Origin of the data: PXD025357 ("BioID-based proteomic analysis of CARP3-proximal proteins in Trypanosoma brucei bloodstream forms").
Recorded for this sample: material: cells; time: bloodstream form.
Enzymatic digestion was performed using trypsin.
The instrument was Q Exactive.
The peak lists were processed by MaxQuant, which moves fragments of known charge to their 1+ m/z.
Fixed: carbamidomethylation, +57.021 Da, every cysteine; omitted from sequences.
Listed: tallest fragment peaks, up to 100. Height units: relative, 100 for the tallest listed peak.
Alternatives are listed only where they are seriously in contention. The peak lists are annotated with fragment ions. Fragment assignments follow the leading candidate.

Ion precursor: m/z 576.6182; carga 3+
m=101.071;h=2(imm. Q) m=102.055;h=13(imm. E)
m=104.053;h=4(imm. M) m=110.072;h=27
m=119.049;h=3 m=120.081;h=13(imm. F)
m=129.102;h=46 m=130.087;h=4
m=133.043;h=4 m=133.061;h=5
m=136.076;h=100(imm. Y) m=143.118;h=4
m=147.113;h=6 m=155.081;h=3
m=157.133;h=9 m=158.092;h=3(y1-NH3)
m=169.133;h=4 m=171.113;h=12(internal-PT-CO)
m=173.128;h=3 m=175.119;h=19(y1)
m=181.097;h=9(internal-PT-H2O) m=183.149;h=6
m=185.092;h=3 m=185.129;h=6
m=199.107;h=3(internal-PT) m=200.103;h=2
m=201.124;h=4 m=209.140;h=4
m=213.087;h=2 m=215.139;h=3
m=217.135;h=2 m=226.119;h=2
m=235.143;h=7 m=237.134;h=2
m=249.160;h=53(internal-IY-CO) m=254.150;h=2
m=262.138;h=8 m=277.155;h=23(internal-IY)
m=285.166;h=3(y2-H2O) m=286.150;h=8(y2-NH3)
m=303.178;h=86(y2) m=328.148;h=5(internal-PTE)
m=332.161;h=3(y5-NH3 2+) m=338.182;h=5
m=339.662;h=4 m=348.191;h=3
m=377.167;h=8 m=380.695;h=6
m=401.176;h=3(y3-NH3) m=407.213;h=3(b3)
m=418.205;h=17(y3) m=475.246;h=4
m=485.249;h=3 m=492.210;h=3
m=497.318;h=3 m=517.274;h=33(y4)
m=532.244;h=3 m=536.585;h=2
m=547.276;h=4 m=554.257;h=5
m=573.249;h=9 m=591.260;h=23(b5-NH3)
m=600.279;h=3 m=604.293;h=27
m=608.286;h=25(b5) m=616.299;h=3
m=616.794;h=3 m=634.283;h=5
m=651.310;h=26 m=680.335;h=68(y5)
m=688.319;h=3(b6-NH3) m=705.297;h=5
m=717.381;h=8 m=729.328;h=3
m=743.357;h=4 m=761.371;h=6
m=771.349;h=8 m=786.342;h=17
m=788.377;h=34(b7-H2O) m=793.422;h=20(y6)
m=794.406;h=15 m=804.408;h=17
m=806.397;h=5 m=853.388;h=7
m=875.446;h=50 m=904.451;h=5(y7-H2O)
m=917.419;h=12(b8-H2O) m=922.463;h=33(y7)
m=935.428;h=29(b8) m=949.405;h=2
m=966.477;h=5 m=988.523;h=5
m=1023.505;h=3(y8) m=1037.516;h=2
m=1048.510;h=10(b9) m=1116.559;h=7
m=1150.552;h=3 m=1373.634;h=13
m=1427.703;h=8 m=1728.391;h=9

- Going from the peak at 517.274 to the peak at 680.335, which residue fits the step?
  Spacing 163.061 -> tyrosine (Y), residue mass 163.063.

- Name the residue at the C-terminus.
  That is arginine (R).

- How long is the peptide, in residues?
  14 amino acid residues.

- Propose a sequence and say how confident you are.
  #1 KFMSNPTEIYVDQR (99%)

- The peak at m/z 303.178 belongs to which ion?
  The ion y2 gives the peak at m/z 303.178; it corresponds to the last 2 residues (QR), charge 1+.